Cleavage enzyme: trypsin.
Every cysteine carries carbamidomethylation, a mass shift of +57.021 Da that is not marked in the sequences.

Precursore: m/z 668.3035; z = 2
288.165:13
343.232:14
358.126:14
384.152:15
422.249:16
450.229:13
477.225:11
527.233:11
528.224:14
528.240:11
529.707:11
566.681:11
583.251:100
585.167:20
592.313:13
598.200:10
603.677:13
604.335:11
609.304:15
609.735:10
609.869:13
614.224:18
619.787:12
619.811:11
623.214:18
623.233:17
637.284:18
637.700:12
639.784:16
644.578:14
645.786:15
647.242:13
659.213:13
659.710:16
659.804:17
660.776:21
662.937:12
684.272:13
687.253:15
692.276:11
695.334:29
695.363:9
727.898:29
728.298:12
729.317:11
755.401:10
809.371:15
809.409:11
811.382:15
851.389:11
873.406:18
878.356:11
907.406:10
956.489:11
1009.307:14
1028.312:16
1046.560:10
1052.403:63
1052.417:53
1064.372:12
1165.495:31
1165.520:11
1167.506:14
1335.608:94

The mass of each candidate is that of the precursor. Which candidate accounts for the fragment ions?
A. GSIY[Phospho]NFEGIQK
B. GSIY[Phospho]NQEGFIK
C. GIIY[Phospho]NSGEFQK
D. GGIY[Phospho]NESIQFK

The answer is C, GIIY[Phospho]NSGEFQK. Number of matched b and y ions: 1 for A, 1 for B, 8 for C and 1 for D.

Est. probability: 99%
Explained peaks: 695.334 y6 | 809.371 y7 +N | 1052.403 y8 +Y[Phospho] | 1165.495 y9 +I | 583.251 y9 2+ | 639.784 y10 2+ +I | 527.233 b4 | 728.298 b6 +NS